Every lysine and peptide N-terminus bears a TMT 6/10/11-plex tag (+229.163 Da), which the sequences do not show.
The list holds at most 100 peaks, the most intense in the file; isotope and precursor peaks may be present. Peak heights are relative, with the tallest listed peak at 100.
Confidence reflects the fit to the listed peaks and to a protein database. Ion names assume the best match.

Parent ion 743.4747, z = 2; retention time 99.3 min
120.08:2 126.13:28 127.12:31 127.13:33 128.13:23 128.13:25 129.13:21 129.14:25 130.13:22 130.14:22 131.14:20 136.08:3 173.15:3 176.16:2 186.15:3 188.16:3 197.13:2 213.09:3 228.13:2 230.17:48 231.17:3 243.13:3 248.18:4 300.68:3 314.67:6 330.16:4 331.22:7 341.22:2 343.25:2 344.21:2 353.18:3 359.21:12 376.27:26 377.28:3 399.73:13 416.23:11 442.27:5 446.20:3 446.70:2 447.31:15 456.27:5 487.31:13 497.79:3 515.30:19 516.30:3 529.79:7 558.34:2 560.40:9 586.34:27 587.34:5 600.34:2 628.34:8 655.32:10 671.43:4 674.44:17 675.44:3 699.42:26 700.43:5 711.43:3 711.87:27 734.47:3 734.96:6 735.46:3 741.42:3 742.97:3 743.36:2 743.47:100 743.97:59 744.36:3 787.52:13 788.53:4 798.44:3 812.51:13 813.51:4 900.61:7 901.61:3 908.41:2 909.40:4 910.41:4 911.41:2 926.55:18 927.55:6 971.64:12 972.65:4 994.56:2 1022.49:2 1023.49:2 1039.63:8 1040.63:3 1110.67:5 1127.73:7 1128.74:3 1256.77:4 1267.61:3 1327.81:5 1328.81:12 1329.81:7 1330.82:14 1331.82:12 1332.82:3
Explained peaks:
reporter: 126.13
reporter: 127.12
reporter: 127.13
reporter: 128.13
reporter: 128.13
reporter: 129.13
reporter: 129.14
reporter: 130.13
reporter: 130.14
reporter: 131.14
internal-LN: 228.13
whole tag: 230.17
whole tag isotope: 231.17
a_1: 331.22
internal-LLN: 341.22
b_1: 359.21
y_1: 376.27
y_1 isotope: 377.28
b_2: 416.23
y_2: 447.31
a_3: 487.31
b_3: 515.30
b_3 isotope: 516.30
a_4: 558.34
y_3: 560.40
b_4: 586.34
b_4 isotope: 587.34
a_5: 671.43
y_4: 674.44
y_4 isotope: 675.44
b_5: 699.42
b_5 isotope: 700.43
precursor-H2O^2+: 734.47
precursor-NH3^2+: 734.96
precursor-NH3^2+ isotope: 735.46
precursor^2+: 743.47
precursor^2+ isotope: 743.97
y_5: 787.52
y_5 isotope: 788.53
b_6: 812.51
b_6 isotope: 813.51
y_6: 900.61
y_6 isotope: 901.61
b_7: 926.55
b_7 isotope: 927.55
y_7: 971.64
y_7 isotope: 972.65
b_8: 1039.63
b_8 isotope: 1040.63
b_9: 1110.67
y_9: 1127.73
y_9 isotope: 1128.74
Peptide: EGVALLNLAK
Chance of being right: 99%
Modified residues: only the fixed ones; Molecular formula: C62[13C]8H122N14[15N]2O18; Theoretical neutral mass: 1484.9332 Da; Mass error: +1.1 ppm; Matched intensity: 78%; Backbone bonds with an ion: 9 of 9; Source protein: RE54230p (Dmel\CG30339, Q8SXR4); Organism: Drosophila melanogaster; Observed mass: 1484.935 Da; Order not shown by the fragments: none

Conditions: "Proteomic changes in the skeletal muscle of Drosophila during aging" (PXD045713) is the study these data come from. Organism of origin: Drosophila melanogaster. Conditions of this sample: run type: fraction series; strain: w1118; material: thorax (skeletal muscle), male; mixed conditions: age 1 week and 8 weeks; fraction: 2. Proteins were cut into peptides with trypsin. Fragment spectra were generated by HCD and measured on Orbitrap Fusion.